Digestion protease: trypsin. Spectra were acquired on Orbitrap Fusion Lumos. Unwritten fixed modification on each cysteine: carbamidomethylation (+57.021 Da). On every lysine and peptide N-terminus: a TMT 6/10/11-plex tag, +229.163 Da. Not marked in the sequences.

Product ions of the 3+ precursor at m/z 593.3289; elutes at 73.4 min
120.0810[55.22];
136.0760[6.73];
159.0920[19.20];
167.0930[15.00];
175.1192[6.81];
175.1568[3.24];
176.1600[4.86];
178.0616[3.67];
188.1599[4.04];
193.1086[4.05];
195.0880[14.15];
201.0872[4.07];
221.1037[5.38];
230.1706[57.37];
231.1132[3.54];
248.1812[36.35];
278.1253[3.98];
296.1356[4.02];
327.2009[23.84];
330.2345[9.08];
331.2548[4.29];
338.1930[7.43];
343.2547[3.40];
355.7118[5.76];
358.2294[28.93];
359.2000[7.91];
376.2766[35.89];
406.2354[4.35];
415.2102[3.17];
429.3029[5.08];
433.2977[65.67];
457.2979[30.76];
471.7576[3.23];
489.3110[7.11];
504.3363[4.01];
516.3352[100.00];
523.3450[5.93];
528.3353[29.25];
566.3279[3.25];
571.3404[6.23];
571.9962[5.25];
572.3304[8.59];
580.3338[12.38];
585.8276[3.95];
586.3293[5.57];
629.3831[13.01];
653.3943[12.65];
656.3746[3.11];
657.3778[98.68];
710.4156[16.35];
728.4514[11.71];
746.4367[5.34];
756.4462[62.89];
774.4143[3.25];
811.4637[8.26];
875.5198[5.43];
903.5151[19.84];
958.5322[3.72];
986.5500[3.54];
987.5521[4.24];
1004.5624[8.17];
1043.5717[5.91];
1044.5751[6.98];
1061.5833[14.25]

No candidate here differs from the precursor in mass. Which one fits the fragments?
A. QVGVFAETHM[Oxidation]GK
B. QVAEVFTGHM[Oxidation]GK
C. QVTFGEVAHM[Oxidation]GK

The peptide is QVAEVFTGHM[Oxidation]GK (B). Matches among the b and y ions: 7 for A, 13 for B and 7 for C.

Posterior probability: 99%
Peak labels:
- 120.08: Imm-F
- 167.09: internal GH-CO
- 195.09: internal GH
- 201.09: internal AE
- 230.17: whole tag
- 278.13: internal TGH-H2O
- 296.14: internal TGH
- 327.20: y4-CH4SO^2+
- 330.23: a1
- 358.23: b1
- 359.20: y4^2+
- 376.28: y1
- 429.30: a2
- 433.30: y2
- 457.30: b2
- 516.34: y3-CH4SO
- 528.34: b3
- 572.00: precursor-CH4SO^3+
- 572.33: precursor-CH4SO^3+ isotope
- 580.33: y3
- 629.38: a4
- 653.39: y4-CH4SO
- 657.38: b4
- 710.42: y5-CH4SO
- 728.45: a5
- 756.45: b5
- 774.41: y5
- 811.46: y6-CH4SO
- 875.52: a6
- 903.52: b6
- 958.53: y7-CH4SO
- 986.55: b7-H2O
- 987.55: b7-H2O isotope
- 1004.56: b7
- 1043.57: b8-H2O
- 1044.58: b8-H2O isotope
- 1061.58: b8